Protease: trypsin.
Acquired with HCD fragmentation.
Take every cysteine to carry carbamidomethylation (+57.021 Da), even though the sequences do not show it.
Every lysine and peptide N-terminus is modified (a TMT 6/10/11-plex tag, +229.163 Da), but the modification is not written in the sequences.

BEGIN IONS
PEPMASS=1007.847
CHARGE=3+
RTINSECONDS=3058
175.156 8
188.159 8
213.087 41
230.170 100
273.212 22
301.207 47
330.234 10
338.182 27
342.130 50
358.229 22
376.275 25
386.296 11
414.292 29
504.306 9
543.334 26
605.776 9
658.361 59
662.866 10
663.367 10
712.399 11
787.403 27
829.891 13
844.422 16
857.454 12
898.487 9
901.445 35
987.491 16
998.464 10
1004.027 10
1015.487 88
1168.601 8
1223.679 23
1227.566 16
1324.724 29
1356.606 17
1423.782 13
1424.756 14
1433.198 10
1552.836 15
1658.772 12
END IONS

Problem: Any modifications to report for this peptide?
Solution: No, there is none to report.

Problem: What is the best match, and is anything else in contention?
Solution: AIEDEGGNPDEIEVTSECNKK
Reliability: near certain, 99%

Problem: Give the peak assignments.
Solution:
230.170 tag ion
1015.487 b8
658.361 b4
342.130 internal PDE
301.207 b1
213.087 internal PD
901.445 b7
414.292 b2
1324.724 y7
787.403 b5
543.334 b3
376.275 y1
1223.679 y6
273.212 a1
1356.606 b11
987.491 a8
1227.566 b10
844.422 b6
1552.836 y9
1423.782 y8
712.399 y8++
386.296 a2
663.367 y7++ M+1
1004.027 y13++
662.866 y7++
998.464 b8-NH3
504.306 y4++

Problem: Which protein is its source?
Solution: Scaffold attachment factor B1 (Safb, D3YXK2, Mus musculus), residues 64 to 84.

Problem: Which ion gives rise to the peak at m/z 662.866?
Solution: The signal at m/z 662.866 is annotated y7++: the last 7 residues (TSECNKK), charge 2+.